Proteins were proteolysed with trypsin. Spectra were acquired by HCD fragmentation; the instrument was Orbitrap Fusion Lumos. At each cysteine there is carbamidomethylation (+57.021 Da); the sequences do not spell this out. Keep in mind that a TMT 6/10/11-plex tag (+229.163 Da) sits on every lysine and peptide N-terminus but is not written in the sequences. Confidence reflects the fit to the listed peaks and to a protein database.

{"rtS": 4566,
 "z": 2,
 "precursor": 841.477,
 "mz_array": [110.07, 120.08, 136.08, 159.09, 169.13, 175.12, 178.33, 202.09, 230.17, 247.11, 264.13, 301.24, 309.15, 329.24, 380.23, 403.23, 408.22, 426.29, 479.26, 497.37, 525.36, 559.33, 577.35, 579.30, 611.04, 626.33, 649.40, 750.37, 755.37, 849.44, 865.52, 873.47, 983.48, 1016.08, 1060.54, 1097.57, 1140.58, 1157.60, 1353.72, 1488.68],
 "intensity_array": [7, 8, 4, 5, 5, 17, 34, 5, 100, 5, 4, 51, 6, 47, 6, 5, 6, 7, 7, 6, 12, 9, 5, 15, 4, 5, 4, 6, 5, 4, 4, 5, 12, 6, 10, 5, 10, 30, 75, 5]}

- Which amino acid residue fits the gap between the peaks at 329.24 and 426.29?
  Observed 97.05, residue mass 97.05, matched to proline (P).

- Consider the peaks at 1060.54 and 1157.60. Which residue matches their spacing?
  The interval measures 97.06 and matches proline (P), residue mass 97.05.

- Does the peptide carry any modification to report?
  No reportable modification.

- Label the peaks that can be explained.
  {"imm F": 120.08, "y1": 175.12, "cleaved tag": 230.17, "a1": 301.24, "internal PPN": 309.15, "b1": 329.24, "y3": 403.23, "internal VPPN": 408.22, "b2": 426.29, "internal PPNVA": 479.26, "a3": 497.37, "b3": 525.36, "y10^2": 579.30, "internal PPNVAF": 626.33, "y7": 849.44, "y9": 1060.54, "y10-NH3": 1140.58, "y10": 1157.60, "y12": 1353.72}

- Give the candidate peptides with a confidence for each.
  1. VPVPPNVAFELDR, probability 99%

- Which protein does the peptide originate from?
  Rho guanine nucleotide exchange factor 1 (ARHGEF1, Q92888), residues 112 to 124.

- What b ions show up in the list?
  b1, b2 and b3.

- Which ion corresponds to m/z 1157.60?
  At m/z 1157.60 the ion is y10, which denotes the last 10 residues (PPNVAFELDR), charge 1+.

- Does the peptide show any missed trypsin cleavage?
  No site was missed.